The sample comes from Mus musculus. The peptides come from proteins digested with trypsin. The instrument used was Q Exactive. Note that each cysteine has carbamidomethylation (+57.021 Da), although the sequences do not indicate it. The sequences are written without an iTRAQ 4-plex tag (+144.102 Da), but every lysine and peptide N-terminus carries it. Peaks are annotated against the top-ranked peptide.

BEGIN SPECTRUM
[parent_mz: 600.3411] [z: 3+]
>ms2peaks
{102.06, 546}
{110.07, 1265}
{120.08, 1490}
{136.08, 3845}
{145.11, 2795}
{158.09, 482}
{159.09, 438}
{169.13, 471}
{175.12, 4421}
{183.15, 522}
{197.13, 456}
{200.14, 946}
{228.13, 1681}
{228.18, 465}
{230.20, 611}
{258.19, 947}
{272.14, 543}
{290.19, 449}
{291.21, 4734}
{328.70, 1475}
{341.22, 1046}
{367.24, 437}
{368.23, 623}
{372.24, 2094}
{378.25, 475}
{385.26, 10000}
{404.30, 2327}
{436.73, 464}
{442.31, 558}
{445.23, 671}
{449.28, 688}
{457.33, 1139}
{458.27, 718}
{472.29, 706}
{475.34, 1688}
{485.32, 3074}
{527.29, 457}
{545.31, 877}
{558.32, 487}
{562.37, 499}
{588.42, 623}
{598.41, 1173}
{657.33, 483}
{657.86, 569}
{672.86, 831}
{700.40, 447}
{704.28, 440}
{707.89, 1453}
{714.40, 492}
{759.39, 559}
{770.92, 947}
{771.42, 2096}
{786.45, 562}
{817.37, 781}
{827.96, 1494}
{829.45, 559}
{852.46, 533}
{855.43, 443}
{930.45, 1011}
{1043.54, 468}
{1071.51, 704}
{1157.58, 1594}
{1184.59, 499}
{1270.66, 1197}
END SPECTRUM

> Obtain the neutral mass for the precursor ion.
That works out to 1798.001 Da: (m/z − 1.00728) × 3.

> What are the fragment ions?
385.26: y3, 175.12: y1, 485.32: b3, 145.11: cleaved tag, 372.24: b2, 228.13: internal-NI, 328.70: y5^2, 707.89: b11^2, 598.41: b4, 457.33: a3, 341.22: internal-NII, 258.19: b1, 200.14: internal-NI-28, 1071.51: y9-17, 368.23: y3-17, 230.20: a1, 657.86: y11^2, 102.06: Imm-E, 272.14: internal-DR, 1184.59: y10-17, 714.40: y12^2, 158.09: y1-17, 436.73: y7^2, 855.43: y7-17, 367.24: y3-18

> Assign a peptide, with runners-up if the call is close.
INIILSETDRDPLR (prob. 99%)

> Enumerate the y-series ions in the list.
y1, y3, y5, y7, y11 and y12.

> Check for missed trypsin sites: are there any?
Missed after R10; count 1.